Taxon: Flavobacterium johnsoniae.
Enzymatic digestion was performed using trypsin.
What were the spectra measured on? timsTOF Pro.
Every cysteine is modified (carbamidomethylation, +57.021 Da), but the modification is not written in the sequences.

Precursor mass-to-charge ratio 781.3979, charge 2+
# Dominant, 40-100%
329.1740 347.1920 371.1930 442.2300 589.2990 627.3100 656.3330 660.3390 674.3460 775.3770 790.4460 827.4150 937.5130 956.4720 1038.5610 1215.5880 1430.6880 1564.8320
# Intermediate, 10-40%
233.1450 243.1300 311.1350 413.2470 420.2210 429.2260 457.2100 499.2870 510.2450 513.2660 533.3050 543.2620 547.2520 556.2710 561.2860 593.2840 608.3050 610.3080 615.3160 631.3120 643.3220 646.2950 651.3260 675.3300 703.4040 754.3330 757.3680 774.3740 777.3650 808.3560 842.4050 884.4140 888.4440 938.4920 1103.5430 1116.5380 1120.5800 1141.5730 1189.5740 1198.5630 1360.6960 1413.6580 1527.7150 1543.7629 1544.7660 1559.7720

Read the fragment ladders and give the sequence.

Given a precursor m/z of 781.3979 and a charge of 2+, the neutral mass equals 1560.781 Da.

Here is the y series, read from the C-terminus and starting from water plus a proton (19.018):
y2 233.1450: +214.1272 = perhaps L/I + T (order unknown)
y3 347.1920: +114.0470 = N
y? 674.3460: +327.1540 = a stretch of undetermined residues
y? 1120.5800: +446.2340 = a stretch of undetermined residues
From the last y ion to the intact peptide (MH+): 441.21 = a stretch of undetermined residues

In the b series, reading runs from the N-terminus and begins at a proton (1.007):
b2 243.1300: +242.1227 = perhaps E + L/I, or K + N (order unknown)
b3 371.1930: +128.0630 = Q
b4 442.2300: +71.0370 = A
b5 589.2990: +147.0690 = F
b6 660.3390: +71.0400 = A
b7 775.3770: +115.0380 = D
b8 888.4440: +113.0670 = L/I
b10 1116.5380: +228.0940 = perhaps D + L/I, or E + V, or M + P, or N + N (order unknown)
b11 1215.5880: +99.0500 = V
b13 1430.6880: +215.1000 = perhaps N + T, or Q + S (order unknown)
(MH+ - H2O) less the final b ion: 113.09 = L/I

From b 1430.6880, y 233.1450 and the neutral mass: 101.04 = T

Result: <242.1227>QAFADL<228.0940>VNTL, incomplete where a mass is shown. Read L as L or I.

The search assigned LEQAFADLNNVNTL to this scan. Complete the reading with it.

- LE: calculated 242.127, observed 242.1227
- NN: calculated 228.086, observed 228.0940
The peptide's calculated mass is 1560.778 Da.

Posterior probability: 99%
Annotated peaks: 442.2300 [b_4], 956.4720 [y_9-17], 589.2990 [b_5], 371.1930 [b_3], 656.3330 [y_6-18], 775.3770 [b_7], 347.1920 [y_3], 1430.6880 [b_13], 674.3460 [y_6], 1215.5880 [b_11], 660.3390 [b_6], 1413.6580 [b_13-17], 888.4440 [b_8], 233.1450 [y_2], 429.2260 [y_4-17], 243.1300 [b_2], 1116.5380 [b_10], 1103.5430 [y_10-17], 1198.5630 [b_11-17], 1120.5800 [y_10]